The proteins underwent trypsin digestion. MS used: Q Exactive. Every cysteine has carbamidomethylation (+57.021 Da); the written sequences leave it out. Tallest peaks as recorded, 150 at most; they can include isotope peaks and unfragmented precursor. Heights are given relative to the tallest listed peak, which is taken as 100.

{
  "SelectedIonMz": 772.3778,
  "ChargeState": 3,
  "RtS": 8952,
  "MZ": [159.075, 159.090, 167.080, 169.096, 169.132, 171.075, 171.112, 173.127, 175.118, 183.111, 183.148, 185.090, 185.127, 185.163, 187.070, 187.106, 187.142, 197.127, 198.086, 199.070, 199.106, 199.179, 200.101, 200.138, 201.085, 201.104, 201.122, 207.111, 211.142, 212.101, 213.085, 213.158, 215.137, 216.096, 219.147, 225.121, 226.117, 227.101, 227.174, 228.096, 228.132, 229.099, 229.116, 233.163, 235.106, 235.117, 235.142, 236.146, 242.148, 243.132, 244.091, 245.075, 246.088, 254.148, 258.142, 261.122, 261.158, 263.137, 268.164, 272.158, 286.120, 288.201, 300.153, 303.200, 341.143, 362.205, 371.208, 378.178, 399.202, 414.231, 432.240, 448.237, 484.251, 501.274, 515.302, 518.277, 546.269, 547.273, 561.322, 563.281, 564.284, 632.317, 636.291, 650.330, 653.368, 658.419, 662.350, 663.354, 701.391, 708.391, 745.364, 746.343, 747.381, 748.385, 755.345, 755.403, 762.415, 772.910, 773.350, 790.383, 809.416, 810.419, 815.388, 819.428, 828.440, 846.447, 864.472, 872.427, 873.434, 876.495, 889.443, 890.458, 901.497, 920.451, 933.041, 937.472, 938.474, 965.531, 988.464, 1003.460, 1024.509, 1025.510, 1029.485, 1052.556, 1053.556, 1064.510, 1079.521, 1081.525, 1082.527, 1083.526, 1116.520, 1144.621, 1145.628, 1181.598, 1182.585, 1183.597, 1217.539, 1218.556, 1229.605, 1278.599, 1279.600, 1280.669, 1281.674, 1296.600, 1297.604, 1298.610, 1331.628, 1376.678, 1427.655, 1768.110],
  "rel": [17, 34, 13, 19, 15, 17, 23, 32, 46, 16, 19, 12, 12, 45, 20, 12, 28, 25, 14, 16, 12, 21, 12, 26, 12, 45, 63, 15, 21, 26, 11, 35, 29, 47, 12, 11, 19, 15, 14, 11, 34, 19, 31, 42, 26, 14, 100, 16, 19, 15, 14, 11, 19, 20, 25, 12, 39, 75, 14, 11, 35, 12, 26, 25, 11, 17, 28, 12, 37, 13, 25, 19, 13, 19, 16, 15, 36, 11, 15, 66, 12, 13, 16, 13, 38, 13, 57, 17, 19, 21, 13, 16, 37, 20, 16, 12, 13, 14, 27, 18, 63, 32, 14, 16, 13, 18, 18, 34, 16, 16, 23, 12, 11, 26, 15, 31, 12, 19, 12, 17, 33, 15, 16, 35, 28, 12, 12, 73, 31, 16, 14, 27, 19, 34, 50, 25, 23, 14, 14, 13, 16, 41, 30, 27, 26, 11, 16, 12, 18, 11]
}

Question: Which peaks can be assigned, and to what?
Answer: 303.20 y_3 | 432.24 y_4 | 563.28 y_5 | 662.35 y_6 | 809.42 y_7 | 937.47 y_8 | 1024.51 y_9 | 1081.53 y_10 | 1427.66 y_13 | 229.10 b_2 | 286.12 b_3 | 399.20 b_4 | 546.27 b_5 | 414.23 y_4-18 | 920.45 y_8-17 | 1278.60 y_12-18 | 755.35 y_14-17^2 | 1116.52 b_10-17 | 201.10 a_2 | 371.21 a_4 | 518.28 a_5 | 378.18 int FVM | 547.27 b_5 iso1 | 564.28 y_5 iso1 | 663.35 y_6 iso1 | 810.42 y_7 iso1 | 938.47 y_8 iso1 | 1025.51 y_9 iso1 | 1082.53 y_10 iso1 | 1083.53 y_10 iso2 | 1279.60 y_12-18 iso1

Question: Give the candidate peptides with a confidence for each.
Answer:
* PMGLFSRVMNTGSQFVMEGVK (90%)

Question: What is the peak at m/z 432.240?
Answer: You are looking at y_4 at m/z 432.240, which corresponds to the last 4 residues (EGVK), charge 1+.

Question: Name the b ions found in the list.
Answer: b2, b3, b4 and b5.